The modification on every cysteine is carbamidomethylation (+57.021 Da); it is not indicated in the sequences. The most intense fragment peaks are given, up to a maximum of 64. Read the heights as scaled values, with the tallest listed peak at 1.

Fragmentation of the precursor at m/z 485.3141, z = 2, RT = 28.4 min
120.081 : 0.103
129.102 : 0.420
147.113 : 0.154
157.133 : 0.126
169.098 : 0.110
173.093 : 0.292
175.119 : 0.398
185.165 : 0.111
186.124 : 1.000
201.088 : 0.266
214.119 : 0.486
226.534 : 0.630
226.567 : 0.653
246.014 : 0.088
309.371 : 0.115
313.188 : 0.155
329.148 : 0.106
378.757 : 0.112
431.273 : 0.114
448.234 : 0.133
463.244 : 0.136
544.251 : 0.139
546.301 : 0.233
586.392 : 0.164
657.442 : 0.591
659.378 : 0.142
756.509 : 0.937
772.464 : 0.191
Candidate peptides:
#1 NVVAAVLKR, very likely
Molecular formula: C43H80N14O11
Theoretical neutral mass: 968.6131 Da
Mass error: +0.6 ppm
Intensity explained: 45%
Precursor neutral mass: 968.614 Da
Residues the ladder does not order: N1-V2, A4-K8
Fragment matches: {"186.124": "a2+", "756.509": "y7+", "657.442": "y6+", "214.119": "b2+", "175.119": "y1+", "313.188": "b3+", "378.757": "y7++"}

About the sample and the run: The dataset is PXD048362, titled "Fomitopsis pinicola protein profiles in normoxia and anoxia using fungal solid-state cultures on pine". The biological source of the sample is Fomitopsis pinicola. Digestion: trypsin. For these measurements the instrument was Orbitrap Exploris 480.